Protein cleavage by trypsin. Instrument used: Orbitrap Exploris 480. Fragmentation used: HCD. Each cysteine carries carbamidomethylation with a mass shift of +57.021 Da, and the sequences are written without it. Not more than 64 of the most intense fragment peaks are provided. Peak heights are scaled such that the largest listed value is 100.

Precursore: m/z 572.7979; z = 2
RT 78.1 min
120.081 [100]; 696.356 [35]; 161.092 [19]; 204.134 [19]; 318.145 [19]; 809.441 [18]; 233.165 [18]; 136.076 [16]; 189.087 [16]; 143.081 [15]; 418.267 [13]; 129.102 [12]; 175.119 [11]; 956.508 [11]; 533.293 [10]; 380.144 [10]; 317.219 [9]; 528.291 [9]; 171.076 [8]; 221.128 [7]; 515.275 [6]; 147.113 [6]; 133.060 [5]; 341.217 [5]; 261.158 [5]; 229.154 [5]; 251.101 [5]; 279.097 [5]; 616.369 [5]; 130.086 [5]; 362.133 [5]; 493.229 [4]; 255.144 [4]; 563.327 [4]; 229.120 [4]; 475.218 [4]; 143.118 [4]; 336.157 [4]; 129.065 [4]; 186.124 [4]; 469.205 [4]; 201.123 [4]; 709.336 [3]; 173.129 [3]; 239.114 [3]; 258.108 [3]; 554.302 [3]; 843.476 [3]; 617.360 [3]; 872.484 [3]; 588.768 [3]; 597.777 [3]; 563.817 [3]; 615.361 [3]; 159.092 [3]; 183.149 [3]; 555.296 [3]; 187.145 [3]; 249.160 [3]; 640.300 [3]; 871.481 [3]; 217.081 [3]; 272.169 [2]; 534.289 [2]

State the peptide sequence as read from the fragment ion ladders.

The precursor, m/z 572.7979 with charge state 2+, has neutral mass 1143.581 Da.

For the y series, read from the C-terminus and start from water plus a proton (19.018):
y1 147.113: +128.095 = K
y2 204.134: +57.021 = G
y3 317.219: +113.085 = L/I
y4 418.267: +101.048 = T
y5 533.293: +115.026 = D
y6 696.356: +163.063 = Y
y7 809.441: +113.085 = L/I
y8 956.508: +147.067 = F
Step from the last y ion to MH+: 188.08 = a gap that could be G + M, or S + T

b ions, from the N-terminus, starting at a proton (1.007):
b2 189.087: +188.080 = a gap that could be G + M, or S + T
b3 336.157: +147.070 = F

These steps get as far as (188.080 Da)FLYDTLGK, leaving the gaps open. Each L may be isoleucine.

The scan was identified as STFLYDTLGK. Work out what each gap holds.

188.080: ST, 188.080 by calculation
The peptide's calculated mass is 1143.581 Da.

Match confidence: high
Fragment matches:
immonium F: 120.08
y1-18: 129.10
y1-17: 130.09
immonium Y: 136.08
y1: 147.11
a2: 161.09
b2-18: 171.08
y2-18: 186.12
b2: 189.09
y2: 204.13
int. DT: 217.08
int. FL-28: 233.17
int. YD-28: 251.10
int. FL: 261.16
int. YD: 279.10
y3: 317.22
b3-18: 318.15
b3: 336.16
int. YDT-18: 362.13
int. YDT: 380.14
y4: 418.27
int. LYDT: 493.23
y5: 533.29
y6: 696.36
y7: 809.44
y8: 956.51